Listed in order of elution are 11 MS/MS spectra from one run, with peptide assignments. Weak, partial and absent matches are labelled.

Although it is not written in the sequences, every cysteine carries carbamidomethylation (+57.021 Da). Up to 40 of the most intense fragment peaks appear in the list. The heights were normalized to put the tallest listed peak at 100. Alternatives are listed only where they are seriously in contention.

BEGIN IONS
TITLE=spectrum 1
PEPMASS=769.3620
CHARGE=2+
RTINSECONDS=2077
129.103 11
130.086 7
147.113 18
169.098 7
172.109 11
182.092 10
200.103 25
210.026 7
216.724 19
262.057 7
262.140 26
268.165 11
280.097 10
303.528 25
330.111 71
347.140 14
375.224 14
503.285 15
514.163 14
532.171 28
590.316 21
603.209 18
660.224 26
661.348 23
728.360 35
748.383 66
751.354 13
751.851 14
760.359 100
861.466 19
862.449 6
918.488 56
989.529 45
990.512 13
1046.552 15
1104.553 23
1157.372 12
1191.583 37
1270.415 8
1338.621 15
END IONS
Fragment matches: 129.103 y1-H2O, 130.086 y1-NH3, 147.113 y1, 172.109 a2, 182.092 b2-H2O, 200.103 b2, 262.140 y2, 330.111 b3-NH3, 347.140 b3, 375.224 y3, 503.285 y4, 532.171 b5-NH3, 590.316 y5, 603.209 b6-NH3, 660.224 b7-NH3, 661.348 y6, 748.383 y7, 760.359 precursor-H2O²⁺, 861.466 y8, 918.488 y9, 989.529 y10, 1104.553 y11, 1191.583 y12, 1338.621 y13
Rank 1: QAM[Oxidation]SDAGLSASQIDK
Confidence: 99%
Modified residues: oxidation on M3

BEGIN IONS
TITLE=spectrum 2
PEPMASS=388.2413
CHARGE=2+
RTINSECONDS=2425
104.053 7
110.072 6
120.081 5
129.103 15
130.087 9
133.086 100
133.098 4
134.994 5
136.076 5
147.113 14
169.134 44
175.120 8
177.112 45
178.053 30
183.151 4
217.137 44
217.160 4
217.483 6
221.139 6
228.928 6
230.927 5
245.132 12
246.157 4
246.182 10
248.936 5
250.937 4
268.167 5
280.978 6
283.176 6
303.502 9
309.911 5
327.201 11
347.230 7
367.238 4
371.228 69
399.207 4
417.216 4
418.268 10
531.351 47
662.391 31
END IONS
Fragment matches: 104.053 immonium M, 129.103 y1-H2O, 130.087 y1-NH3, 147.113 y1, 217.137 a2, 245.132 b2, 246.182 y2, 347.230 y3, 417.216 int MLAT, 418.268 y4, 531.351 y5, 662.391 y6
Rank 1: IMLATVK
Confidence: 99%
Modified residues: none

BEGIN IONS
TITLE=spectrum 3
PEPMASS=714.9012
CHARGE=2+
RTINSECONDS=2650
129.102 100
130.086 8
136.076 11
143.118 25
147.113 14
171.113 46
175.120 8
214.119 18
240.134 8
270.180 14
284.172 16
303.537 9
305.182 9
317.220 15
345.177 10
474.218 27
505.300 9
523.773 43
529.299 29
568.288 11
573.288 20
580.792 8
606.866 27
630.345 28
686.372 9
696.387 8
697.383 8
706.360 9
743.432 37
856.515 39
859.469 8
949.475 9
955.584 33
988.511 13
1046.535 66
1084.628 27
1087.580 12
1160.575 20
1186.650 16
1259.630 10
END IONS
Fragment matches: 129.102 y1-H2O, 130.086 y1-NH3, 147.113 y1, 317.220 y3, 345.177 b3, 474.218 b4, 529.299 y5, 573.288 b5, 606.866 y11²⁺, 630.345 y6, 686.372 b6, 743.432 y7, 856.515 y8, 955.584 y9, 1084.628 y10
Rank 1: SEKEVLLTPDGLK
Confidence: 99%
Modified residues: none

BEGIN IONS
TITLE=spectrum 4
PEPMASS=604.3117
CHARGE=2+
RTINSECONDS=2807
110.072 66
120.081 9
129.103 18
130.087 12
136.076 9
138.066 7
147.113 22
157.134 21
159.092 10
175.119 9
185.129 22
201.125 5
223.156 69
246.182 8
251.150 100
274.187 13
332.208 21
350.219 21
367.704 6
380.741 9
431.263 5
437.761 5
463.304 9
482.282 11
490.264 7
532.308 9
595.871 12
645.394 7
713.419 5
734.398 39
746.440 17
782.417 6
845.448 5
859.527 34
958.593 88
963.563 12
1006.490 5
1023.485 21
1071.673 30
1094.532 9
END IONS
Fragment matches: 136.076 immonium Y, 157.134 a2, 159.092 immonium W, 175.119 y1, 185.129 b2, 367.704 y5²⁺, 734.398 y5, 1023.485 y8, 1094.532 y9
Rank 1: IASSDPYIWR
Confidence: 90%
Modified residues: none

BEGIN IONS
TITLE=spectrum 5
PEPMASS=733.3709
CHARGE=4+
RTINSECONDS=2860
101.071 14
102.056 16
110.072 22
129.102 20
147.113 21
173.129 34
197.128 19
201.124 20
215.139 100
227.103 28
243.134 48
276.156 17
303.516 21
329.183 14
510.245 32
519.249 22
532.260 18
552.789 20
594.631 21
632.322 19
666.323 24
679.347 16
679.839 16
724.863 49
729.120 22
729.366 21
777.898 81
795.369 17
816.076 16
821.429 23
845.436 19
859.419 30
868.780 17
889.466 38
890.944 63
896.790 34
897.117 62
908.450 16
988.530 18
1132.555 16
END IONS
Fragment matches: 102.056 a1, 110.072 immonium H, 129.102 y1-H2O, 147.113 y1, 173.129 int SI-CO, 201.124 int SI, 215.139 a2, 227.103 int PE, 243.134 b2, 276.156 y2, 510.245 b9-H2O²⁺, 519.249 b9²⁺, 632.322 y6, 679.839 b12-H2O²⁺, 729.120 precursor-NH3⁴⁺, 729.366 y14²⁺, 777.898 y15²⁺, 816.076 y23³⁺, 889.466 y9, 890.944 y17²⁺, 896.790 y25³⁺, 988.530 y10, 1132.555 b10-H2O
Rank 1: EILEGKHDDLPEPAFHNVGSIEGAVEK
Confidence: 90%
Modified residues: none

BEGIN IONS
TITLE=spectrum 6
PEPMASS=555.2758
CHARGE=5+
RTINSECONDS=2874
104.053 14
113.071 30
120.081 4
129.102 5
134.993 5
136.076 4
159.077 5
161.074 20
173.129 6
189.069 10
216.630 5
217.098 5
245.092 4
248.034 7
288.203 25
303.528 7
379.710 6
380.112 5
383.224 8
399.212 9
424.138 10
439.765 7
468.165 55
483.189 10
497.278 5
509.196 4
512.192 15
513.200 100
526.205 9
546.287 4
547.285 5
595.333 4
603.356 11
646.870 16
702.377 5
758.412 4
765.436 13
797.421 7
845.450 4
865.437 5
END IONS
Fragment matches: 104.053 immonium M, 136.076 immonium Y, 161.074 a2, 189.069 b2, 288.203 y2, 383.224 y6²⁺, 439.765 y7²⁺, 497.278 y8²⁺, 603.356 y10²⁺, 646.870 y11²⁺, 765.436 y6
Rank 1: GMMTTIHSYTNDQSVLDLPHKDLR
Confidence: 90%
Modified residues: none

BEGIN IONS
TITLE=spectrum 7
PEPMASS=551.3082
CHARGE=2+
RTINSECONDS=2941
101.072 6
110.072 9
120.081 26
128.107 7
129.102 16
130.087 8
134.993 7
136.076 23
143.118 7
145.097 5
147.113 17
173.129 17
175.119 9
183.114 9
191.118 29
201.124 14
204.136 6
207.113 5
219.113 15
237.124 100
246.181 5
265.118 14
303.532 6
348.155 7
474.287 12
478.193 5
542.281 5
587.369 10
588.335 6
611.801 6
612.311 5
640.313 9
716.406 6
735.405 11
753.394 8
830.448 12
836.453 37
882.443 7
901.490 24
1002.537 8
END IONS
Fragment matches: 173.129 a2, 175.119 y1, 183.114 b2-H2O, 201.124 b2, 474.287 y3, 587.369 y4, 716.406 y5, 830.448 y6, 901.490 y7, 1002.537 y8
Rank 1: VTANEIWLR
Confidence: 99%
Modified residues: none
Probable co-eluting peptide: AFEIGMAYAK [z=2] - 147.113 y1, 219.113 b2, 348.155 b3, 640.313 y6, 753.394 y7, 882.443 y8

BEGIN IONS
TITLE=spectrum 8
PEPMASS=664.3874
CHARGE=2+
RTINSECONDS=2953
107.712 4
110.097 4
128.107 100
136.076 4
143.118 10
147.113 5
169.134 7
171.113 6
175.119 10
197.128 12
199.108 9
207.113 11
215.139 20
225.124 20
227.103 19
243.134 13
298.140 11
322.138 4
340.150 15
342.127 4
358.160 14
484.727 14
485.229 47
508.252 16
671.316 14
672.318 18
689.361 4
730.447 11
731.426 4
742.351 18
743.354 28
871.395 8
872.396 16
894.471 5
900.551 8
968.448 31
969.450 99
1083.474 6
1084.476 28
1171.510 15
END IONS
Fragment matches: 143.118 a2, 147.113 y1, 171.113 b2, 730.447 y7, 900.551 y9
Rank 1: GIEQGIGNSILVK
Confidence: 90%
Modified residues: none

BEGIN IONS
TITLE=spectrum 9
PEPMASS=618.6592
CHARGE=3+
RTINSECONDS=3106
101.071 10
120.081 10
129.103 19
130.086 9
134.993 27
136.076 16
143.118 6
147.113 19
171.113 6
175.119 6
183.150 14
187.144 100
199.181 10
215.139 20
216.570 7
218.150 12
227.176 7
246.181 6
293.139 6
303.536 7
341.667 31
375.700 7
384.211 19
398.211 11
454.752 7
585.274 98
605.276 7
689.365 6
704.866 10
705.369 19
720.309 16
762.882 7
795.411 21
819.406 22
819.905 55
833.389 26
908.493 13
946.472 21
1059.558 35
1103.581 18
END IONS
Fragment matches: 129.103 y1-H2O, 130.086 y1-NH3, 147.113 y1, 199.181 int IL-CO, 227.176 int IL, 246.181 y2, 293.139 b6²⁺, 341.667 b7²⁺, 398.211 b8²⁺, 454.752 b9²⁺, 585.274 b6, 605.276 y5, 720.309 y6, 795.411 b8, 833.389 y7, 908.493 b9, 946.472 y8, 1059.558 y9
Rank 1: ARGDANPILLIDEDDVK
Confidence: 99%
Modified residues: none

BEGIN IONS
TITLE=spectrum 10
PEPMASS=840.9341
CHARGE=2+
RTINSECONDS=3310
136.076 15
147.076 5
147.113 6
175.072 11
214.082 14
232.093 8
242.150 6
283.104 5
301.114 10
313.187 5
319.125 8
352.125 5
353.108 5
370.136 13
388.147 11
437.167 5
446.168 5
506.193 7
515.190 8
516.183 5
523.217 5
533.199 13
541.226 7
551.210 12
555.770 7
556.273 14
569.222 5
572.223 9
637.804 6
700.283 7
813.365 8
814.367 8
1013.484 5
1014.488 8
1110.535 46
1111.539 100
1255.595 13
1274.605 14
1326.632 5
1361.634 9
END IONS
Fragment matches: 136.076 immonium Y, 242.150 b3, 1255.595 y10, 1326.632 y11
Rank 1: AGLIAPDETTFNYLR
Confidence: 60%

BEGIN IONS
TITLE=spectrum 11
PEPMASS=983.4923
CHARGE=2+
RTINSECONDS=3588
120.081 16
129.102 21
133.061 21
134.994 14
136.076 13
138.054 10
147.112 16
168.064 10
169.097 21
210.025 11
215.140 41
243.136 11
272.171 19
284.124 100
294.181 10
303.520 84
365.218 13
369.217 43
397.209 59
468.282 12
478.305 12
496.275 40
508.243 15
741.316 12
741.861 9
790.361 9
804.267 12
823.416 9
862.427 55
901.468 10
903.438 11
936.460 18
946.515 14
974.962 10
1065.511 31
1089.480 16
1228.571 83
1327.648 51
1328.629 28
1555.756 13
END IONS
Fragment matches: 120.081 immonium F, 129.102 y1-H2O, 136.076 immonium Y, 147.112 y1, 169.097 int PA, 215.140 a2, 243.136 b2, 284.124 int PAD, 294.181 y2, 365.218 y3, 397.209 int IPAD, 478.305 y4, 496.275 int PADIV, 508.243 b5-H2O, 862.427 y15²⁺, 901.468 b8, 936.460 y8, 974.962 precursor-NH3²⁺, 1065.511 y9, 1228.571 y10, 1327.648 y11, 1555.756 y13
Rank 1: EIPADIVYEDEDVLAFK
Confidence: 99%
Modified residues: none

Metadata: Organism of origin: Cohnella sp. Recorded for this sample: strain: 56 VKM B-36720; genome: JAZDQE000000000; material: culture supernatant (secretome); extract: in-gel tryptic digest. Protease used: trypsin. Setup: Q Exactive HF, HCD.